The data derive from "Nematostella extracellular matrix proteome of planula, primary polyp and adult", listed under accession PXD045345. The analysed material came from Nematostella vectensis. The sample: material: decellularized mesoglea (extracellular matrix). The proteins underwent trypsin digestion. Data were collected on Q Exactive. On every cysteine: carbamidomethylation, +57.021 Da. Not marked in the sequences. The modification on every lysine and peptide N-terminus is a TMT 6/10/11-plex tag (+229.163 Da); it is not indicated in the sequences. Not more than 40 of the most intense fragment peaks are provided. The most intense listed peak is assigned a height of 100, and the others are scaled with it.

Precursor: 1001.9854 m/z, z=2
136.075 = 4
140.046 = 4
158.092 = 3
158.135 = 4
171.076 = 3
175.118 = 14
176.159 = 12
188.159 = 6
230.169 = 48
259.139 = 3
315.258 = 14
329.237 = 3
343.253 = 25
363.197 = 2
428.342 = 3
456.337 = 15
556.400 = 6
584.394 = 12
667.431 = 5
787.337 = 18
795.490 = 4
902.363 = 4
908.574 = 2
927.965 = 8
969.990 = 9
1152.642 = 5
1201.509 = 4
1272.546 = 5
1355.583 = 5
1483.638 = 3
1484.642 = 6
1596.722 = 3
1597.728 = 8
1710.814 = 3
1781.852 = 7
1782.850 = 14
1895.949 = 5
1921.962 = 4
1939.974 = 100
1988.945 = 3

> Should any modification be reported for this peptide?
Yes, the peptide bears oxidation on M4.

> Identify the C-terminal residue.
That is arginine (R).

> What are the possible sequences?
LLQM[+15.9949]AGIEDCYTSTR (confidence 99%)

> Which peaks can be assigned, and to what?
175.118 -> y1 | 363.197 -> y3 | 787.337 -> y6 | 902.363 -> y7 | 1201.509 -> y10 | 1272.546 -> y11 | 343.253 -> b1 | 456.337 -> b2 | 584.394 -> b3 | 158.092 -> y1-NH3 | 259.139 -> y2-NH3 | 1355.583 -> y12-CH4SO | 1483.638 -> y13-CH4SO | 1596.722 -> y14-CH4SO | 667.431 -> b4-CH4SO | 795.490 -> b6-CH4SO | 908.574 -> b7-CH4SO | 1152.642 -> b9-CH4SO | 315.258 -> a1 | 428.342 -> a2 | 556.400 -> a3 | 969.990 -> p-CH4SO(2+) | 136.075 -> imm. Y | 230.169 -> cleaved tag

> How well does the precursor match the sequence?
Theoretical m/z 1001.9924; mass error -7.0 ppm.

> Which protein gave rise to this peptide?
Small ribosomal subunit protein uS5 (NEMVEDRAFT_v1g178799, A7RJJ7), residues 197 to 211.

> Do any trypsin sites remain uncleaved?
There are none.

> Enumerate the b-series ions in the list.
b1, b2 and b3.